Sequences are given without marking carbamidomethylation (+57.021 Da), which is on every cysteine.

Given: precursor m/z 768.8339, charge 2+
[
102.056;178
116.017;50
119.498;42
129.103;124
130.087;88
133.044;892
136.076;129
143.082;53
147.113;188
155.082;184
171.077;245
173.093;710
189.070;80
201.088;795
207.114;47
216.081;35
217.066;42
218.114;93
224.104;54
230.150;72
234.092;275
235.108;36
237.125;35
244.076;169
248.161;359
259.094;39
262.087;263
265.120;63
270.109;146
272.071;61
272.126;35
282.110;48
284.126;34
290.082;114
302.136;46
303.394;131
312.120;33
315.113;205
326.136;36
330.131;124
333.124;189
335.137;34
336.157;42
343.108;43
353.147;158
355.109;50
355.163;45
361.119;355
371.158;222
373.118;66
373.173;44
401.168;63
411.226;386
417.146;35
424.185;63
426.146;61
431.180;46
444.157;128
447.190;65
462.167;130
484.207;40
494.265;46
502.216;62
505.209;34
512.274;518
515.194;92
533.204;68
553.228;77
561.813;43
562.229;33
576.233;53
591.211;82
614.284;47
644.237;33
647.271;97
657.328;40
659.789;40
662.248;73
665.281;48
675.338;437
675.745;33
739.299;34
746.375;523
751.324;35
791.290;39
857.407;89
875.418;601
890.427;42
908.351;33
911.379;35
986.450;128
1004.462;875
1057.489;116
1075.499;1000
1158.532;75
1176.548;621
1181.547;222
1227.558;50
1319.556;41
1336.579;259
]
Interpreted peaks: {"y1 +K": 147.113, "y2 +T": 248.161, "y3 +Y": 411.226, "y4 +T": 512.274, "y5 +Y": 675.338, "y6 +A": 746.375, "y7 +E": 875.418, "y8 +E": 1004.462, "y9 +A": 1075.499, "y10 +T": 1176.548, "y11 +C": 1336.579, "b2 +AE": 201.088, "b3 +C": 361.119, "b4 +T": 462.167, "b5 +A": 533.204, "b6 +E": 662.248, "b7 +E": 791.290, "y1-H2O": 129.103, "y1-NH3": 130.087, "y2-H2O": 230.150, "y4-H2O": 494.265, "y5-H2O": 657.328, "y7-H2O": 857.407, "y8-H2O": 986.450, "y9-H2O": 1057.489, "y10-H2O": 1158.532, "y11-NH3": 1319.556, "y11-H2O²⁺": 659.789, "b3-H2O": 343.108, "b4-H2O": 444.157, "b5-H2O": 515.194, "b6-H2O": 644.237, "a2": 173.093, "a3": 333.124, "a5": 505.209, "internal-AY-CO": 207.114, "internal-CT-CO": 234.092, "internal-AY": 235.108, "internal-YT-CO": 237.125, "internal-CT-H2O": 244.076, "internal-EE": 259.094, "internal-CT": 262.087, "internal-YT": 265.120, "internal-EC-H2O": 272.071, "internal-TAE-H2O": 284.126, "internal-EC": 290.082, "internal-TAE": 302.136, "internal-AEE-H2O": 312.120, "internal-AEE": 330.131, "internal-AYT": 336.157, "internal-AEEA": 401.168, "internal-TAEE": 431.180, "immonium E": 102.056, "immonium C(cam)": 133.044, "immonium Y": 136.076}
Proposed sequence: AECTAEEAYTYTK
Posterior probability: 0.99
Competing matches: none in contention
Modified residues: only the fixed ones
Molecular formula: C65H97N15O26S
Calculated mass: 1535.6450 Da
Intensity explained: 78%
Bonds covered: 11 of 12
Observed mass: 1535.653 Da

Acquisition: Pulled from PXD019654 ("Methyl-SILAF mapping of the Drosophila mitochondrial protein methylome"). This sample is of Drosophila melanogaster origin. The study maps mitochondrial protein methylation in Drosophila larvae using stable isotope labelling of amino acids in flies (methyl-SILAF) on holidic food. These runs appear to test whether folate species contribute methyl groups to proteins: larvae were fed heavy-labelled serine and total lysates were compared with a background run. Enzyme used for proteolysis: trypsin. MS/MS fragmentation: HCD.